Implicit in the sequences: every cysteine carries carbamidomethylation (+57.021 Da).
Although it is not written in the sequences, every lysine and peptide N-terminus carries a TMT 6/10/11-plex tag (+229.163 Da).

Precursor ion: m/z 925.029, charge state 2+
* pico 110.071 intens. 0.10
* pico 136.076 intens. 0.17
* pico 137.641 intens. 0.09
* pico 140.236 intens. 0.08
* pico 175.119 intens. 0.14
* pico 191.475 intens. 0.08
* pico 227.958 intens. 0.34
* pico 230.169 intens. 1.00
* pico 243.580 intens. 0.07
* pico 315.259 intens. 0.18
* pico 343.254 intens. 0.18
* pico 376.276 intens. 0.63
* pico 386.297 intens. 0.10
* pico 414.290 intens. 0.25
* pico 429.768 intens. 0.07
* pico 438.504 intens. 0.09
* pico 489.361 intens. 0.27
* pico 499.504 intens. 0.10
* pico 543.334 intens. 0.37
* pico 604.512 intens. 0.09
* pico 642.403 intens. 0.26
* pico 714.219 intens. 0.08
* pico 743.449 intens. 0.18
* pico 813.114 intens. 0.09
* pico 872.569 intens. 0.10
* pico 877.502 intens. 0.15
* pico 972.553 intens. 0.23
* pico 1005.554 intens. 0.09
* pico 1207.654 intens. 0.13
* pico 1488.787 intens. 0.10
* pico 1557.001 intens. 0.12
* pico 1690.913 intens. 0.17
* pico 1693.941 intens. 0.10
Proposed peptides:
1) LAEVTTQMQEIK, confident, 99%
Mods: only the fixed ones; Elemental formula: C75[13C]8H143N17[15N]2O25S; Calculated monoisotopic mass: 1848.0432 Da; Backbone bonds with an ion: 9 of 11; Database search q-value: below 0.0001; Neutral mass: 1848.043 Da; Order taken from the database: M8-E10
Fragment annotation: 230.169 intact tag; 315.259 a1; 343.254 b1; 376.276 y1; 386.297 a2; 414.290 b2; 489.361 y2; 543.334 b3; 642.403 b4; 743.449 b5; 877.502 y5; 972.553 b7; 1005.554 y6; 1207.654 y8; 1488.787 y11-18

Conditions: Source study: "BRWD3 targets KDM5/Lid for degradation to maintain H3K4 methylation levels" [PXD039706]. This one is from Drosophila melanogaster. Experimental condition: material: embryos; time: 18-24 h after egg laying; extract: anti-HA immunoprecipitation; mixed conditions: BRWD3-HA IP and Oregon-R control IP, 3 replicates each. Peptides were generated by digestion with trypsin. Fragmentation was carried out by HCD, with Orbitrap Fusion as the instrument.